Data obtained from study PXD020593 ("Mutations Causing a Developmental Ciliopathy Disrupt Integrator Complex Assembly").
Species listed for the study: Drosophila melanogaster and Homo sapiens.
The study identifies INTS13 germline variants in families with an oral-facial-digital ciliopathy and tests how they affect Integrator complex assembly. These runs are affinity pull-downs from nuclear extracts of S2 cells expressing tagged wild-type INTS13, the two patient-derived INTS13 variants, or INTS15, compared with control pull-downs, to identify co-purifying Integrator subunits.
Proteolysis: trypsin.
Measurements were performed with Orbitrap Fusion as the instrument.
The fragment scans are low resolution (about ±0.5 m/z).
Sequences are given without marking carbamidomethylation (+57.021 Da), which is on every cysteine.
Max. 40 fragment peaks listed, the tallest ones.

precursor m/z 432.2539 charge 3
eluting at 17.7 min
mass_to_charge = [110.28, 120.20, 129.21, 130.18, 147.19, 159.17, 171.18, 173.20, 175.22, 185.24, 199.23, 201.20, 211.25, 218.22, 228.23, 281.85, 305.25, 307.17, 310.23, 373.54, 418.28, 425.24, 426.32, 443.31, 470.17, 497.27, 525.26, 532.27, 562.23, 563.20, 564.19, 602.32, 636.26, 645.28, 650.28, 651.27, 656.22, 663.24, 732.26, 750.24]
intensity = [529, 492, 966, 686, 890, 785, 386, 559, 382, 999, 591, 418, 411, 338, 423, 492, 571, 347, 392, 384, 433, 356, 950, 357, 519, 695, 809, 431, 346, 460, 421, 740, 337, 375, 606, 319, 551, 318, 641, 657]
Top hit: QSINHIALLSAK (confident)
Mods: none | Calculated mass: 1293.7405 Da | Explained intensity: 18% | Protein: Replication factor C subunit 1 (Gnf1, P35600) | Protein positions: 648-659 | Organism: Drosophila melanogaster | Measured neutral mass: 1293.740 Da
Peak labels:
m/z 110.28: immonium H
m/z 147.19: y1
m/z 218.22: y2
m/z 305.25: y3
m/z 418.28: y4
m/z 443.31: b4
m/z 602.32: y6